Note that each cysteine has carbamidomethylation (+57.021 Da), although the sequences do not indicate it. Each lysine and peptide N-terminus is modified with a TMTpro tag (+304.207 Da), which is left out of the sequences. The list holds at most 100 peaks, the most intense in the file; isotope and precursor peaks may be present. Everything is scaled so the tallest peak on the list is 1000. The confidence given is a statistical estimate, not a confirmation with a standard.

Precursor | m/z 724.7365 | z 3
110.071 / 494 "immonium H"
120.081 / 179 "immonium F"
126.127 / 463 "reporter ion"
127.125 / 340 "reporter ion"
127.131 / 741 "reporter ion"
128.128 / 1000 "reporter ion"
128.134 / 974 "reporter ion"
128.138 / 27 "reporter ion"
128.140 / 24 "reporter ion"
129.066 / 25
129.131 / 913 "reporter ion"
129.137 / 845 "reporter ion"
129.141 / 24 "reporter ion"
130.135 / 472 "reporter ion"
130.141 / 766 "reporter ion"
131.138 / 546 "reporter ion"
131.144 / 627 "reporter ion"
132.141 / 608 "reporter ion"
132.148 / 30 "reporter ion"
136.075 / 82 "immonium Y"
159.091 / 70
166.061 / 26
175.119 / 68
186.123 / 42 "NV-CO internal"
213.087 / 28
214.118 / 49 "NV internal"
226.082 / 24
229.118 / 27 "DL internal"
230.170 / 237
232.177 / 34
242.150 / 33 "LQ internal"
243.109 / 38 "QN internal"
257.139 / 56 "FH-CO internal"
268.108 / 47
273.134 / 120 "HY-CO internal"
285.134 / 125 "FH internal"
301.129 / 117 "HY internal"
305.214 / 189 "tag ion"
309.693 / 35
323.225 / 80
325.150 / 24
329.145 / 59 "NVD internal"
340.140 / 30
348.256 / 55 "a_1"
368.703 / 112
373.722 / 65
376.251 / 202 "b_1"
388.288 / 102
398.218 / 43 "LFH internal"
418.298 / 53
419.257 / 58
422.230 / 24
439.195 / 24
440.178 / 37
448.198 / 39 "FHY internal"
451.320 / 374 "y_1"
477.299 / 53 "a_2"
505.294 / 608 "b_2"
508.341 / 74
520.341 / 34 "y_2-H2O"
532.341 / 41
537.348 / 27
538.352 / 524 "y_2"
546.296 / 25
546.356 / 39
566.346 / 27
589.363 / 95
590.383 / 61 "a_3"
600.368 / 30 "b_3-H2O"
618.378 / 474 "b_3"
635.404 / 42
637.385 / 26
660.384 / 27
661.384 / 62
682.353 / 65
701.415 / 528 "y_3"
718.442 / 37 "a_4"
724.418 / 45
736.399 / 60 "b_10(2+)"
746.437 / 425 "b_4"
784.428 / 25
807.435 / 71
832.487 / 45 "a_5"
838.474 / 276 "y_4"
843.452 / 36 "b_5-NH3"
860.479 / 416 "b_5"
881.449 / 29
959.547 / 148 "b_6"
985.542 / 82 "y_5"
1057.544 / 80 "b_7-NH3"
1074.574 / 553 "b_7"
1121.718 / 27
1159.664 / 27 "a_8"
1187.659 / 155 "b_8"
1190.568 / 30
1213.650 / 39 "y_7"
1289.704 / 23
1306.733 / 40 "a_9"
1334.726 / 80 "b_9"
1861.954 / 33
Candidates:
1. AELQNVDLFHYSK (confidence 99%)
Modified residues: only the fixed ones; Formula: C87[13C]14H156N20[15N]4O28; Intensity explained: 88%; Bonds covered: 12 of 12; Protein match: Procollagen-lysine,2-oxoglutarate 5-dioxygenase 1 (Plod1, Q9R0E2); Organism: Mus musculus

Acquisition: organism=Mus musculus. Sample details: material: chondrocytes; extract: total protein (unenriched); fraction: 08. Digestion was done with trypsin. Acquired on Orbitrap Fusion Lumos.